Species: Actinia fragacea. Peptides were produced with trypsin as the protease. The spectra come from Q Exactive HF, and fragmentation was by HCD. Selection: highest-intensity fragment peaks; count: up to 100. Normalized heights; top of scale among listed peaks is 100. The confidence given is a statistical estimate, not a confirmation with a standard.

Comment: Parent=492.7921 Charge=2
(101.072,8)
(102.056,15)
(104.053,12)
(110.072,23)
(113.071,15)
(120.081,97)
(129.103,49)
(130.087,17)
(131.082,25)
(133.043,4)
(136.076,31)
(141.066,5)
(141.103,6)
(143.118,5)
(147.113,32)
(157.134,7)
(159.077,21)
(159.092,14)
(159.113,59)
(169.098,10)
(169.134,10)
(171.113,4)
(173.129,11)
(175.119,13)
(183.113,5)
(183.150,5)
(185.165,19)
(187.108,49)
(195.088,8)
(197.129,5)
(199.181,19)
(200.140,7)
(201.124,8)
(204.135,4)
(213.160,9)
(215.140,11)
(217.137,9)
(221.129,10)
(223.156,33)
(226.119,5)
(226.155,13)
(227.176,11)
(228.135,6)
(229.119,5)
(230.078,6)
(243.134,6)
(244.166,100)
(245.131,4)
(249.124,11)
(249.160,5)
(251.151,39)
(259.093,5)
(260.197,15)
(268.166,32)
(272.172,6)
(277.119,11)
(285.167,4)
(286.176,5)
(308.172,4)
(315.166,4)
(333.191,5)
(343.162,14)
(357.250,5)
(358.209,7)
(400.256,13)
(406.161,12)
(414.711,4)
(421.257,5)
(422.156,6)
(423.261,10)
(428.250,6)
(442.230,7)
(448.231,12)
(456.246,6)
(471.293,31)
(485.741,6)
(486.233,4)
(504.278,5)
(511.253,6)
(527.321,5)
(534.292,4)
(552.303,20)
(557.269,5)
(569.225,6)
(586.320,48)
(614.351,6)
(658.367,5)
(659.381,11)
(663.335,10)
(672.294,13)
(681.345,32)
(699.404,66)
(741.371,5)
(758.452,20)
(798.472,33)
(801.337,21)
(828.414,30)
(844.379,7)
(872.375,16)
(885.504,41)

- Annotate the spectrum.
  147.113 -> y(1), 244.166 -> y(2), 357.250 -> y(3), 471.293 -> y(5), 586.320 -> y(6), 699.404 -> y(7), 798.472 -> y(8), 885.504 -> y(9), 187.108 -> b(2), 286.176 -> b(3), 129.103 -> y(1)-H2O, 130.087 -> y(1)-NH3, 226.155 -> y(2)-H2O, 169.098 -> b(2)-H2O, 268.166 -> b(3)-H2O, 159.113 -> a(2), 228.135 -> internal GGL, 230.078 -> internal DGG, 343.162 -> internal LDGG

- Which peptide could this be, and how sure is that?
  - VSVLDGGLPK (0.99)

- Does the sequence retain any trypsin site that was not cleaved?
  No missed sites.